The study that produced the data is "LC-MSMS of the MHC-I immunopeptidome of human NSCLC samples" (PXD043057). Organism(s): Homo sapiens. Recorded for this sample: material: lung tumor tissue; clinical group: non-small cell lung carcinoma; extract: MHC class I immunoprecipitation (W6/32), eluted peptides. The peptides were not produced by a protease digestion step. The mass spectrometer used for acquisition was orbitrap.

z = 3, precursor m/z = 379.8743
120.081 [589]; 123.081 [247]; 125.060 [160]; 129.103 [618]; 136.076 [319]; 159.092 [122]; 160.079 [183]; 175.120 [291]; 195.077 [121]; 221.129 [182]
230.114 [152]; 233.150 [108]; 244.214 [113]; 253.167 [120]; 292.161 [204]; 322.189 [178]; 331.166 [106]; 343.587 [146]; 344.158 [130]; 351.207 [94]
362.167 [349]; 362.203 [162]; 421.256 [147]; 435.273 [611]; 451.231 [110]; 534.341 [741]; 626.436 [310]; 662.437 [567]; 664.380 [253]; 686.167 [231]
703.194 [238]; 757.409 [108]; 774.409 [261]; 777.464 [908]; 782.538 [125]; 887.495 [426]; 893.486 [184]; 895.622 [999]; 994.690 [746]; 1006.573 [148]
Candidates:
1. MTQDKVFRL: 99%
Modifications: none | Precursor mass error: -0.1 ppm | Backbone bonds with an ion: 5 of 8 | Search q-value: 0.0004 | Protein: Plexin-B2 (PLXNB2, O15031) | Precursor neutral mass: 1136.601 Da | Order taken from the database: T2-Q3, F7-L9
Annotation: immonium F (120.081) | y3 (435.273) | y4 (534.341) | y5 (662.437) | y6 (777.464) | y8 (1006.573)